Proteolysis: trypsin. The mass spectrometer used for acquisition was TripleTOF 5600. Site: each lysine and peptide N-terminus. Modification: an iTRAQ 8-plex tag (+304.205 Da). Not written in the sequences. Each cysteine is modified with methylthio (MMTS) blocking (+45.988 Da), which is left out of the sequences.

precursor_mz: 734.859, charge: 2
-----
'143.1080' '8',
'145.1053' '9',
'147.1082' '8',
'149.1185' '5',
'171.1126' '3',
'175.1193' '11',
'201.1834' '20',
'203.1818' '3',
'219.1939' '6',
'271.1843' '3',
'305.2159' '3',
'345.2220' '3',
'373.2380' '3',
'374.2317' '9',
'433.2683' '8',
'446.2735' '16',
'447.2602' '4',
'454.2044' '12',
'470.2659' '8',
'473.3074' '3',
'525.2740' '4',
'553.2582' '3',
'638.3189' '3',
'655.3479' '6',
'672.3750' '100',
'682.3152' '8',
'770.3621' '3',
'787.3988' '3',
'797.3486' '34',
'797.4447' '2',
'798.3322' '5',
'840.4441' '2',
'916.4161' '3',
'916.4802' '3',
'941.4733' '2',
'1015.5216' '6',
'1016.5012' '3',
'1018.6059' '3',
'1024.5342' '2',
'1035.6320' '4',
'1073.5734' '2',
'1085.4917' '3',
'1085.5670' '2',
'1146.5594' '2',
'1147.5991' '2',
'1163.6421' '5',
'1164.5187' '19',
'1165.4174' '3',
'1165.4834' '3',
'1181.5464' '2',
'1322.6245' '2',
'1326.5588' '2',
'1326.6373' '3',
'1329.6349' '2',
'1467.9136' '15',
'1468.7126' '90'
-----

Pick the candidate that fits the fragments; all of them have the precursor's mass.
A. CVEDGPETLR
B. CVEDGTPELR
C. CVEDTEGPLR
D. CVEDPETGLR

The answer is CVEDPETGLR, option D. Counting the matched b and y ions gives 7 for A, 7 for B, 7 for C and 9 for D.

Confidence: near certain
Labelled peaks: 171.1126: internal GL, 175.1193: y1, 305.2159: intact tag, 345.2220: y3, 446.2735: y4, 454.2044: b1, 525.2740: a2, 655.3479: y6-NH3, 672.3750: y6, 682.3152: b3, 770.3621: y7-NH3, 787.3988: y7, 797.3486: b4, 1015.5216: y9, 1468.7126: parent